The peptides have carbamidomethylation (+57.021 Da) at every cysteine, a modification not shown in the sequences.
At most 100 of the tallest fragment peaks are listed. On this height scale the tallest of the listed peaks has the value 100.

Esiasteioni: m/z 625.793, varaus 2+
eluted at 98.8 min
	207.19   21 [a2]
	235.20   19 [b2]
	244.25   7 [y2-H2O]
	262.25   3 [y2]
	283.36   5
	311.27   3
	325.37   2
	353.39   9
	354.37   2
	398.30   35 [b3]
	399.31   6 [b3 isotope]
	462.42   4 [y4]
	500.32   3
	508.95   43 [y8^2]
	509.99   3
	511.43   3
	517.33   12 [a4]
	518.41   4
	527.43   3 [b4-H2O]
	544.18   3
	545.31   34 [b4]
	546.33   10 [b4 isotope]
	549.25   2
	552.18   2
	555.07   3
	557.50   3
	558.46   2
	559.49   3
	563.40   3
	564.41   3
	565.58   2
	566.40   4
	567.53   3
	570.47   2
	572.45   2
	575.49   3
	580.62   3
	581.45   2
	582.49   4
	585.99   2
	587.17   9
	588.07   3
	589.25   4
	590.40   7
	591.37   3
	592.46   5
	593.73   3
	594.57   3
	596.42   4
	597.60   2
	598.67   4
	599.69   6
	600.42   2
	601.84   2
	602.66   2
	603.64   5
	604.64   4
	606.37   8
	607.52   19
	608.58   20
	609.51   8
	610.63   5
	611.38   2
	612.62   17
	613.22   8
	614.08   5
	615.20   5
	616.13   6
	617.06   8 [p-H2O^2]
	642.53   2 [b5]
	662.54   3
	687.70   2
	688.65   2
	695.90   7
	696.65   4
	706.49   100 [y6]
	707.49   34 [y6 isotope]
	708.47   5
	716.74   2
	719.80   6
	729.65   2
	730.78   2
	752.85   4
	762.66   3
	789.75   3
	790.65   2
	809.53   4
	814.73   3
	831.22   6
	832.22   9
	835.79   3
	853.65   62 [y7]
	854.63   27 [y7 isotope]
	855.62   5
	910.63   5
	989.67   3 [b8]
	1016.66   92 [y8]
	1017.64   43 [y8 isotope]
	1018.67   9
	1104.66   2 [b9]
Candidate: SFYFPM(ox)SIDK (0.99)
Formula: C59H83N11O17S
Calculated monoisotopic mass: 1249.5689 Da
Share of listed intensity explained: 62%
Source protein: Coagulation factor XIII B chain (F13B, P05160)
Location: 44-53
Protein's organism: Homo sapiens
Measured neutral mass: 1249.571 Da
Order not fixed by the main ion series: S1-F2, S7-I8

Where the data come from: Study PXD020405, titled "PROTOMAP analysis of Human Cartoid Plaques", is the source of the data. Biological source: Homo sapiens. Sample details: material: carotid atherosclerotic plaque tissue; clinical group: carotid atherosclerosis; method: SDS-PAGE in-gel tryptic digest, label-free LC-MS/MS; fraction: gel band 6. Protein digestion was performed with trypsin. Fragmentation type: CID. Fragment m/z values are accurate only to about 0.5.